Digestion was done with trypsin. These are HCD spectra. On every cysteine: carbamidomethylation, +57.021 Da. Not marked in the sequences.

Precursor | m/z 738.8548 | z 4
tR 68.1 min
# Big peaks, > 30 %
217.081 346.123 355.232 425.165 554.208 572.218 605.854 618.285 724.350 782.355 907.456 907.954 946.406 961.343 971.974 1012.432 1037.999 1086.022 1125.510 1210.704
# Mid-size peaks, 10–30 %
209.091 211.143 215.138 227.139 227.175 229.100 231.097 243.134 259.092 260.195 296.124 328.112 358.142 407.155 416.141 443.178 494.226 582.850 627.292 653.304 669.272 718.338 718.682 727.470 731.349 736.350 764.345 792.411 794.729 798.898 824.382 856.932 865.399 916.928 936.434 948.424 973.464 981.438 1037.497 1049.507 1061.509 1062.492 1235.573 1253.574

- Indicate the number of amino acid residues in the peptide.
  It contains 25 residues.

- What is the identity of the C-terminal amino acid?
  Lysine, i.e. K.

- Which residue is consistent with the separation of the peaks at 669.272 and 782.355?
  A residue mass of 113.084, that of leucine or isoleucine (L/I), matches the observed gap of 113.083.

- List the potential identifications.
  EPSEEPLPMETEEEDPKEEPIKEIK (0.99)

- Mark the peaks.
  209.09 [b2-H2O], 211.14 [int(PL)], 215.14 [int(EI-CO)], 217.08 [int(SE)], 229.10 [int(PM)], 231.10 [int(ET)], 243.13 [int(EI)], 259.09 [int(EE)], 260.20 [y2], 296.12 [b3-H2O], 328.11 [int(SEE-H2O)], 346.12 [int(SEE)], 355.23 [y6-H2O++], 358.14 [int(PME)], 425.17 [b4-H2O], 443.18 [b4], 554.21 [b5-H2O], 572.22 [b5], 605.85 [y10++], 669.27 [b6], 724.35 [y18+++], 727.47 [y6], 764.35 [b7-H2O], 782.36 [b7], 792.41 [y13++], 856.93 [y14++], 907.46 [y15++], 907.95 [y15++ 13C], 971.97 [y16++], 1037.50 [y17++], 1038.00 [y17++ 13C], 1086.02 [y18++], 1210.70 [y10]

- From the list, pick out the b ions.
  b4, b5, b6 and b7.

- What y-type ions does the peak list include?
  y2, y6, y10, y13, y14, y15, y16, y17 and y18.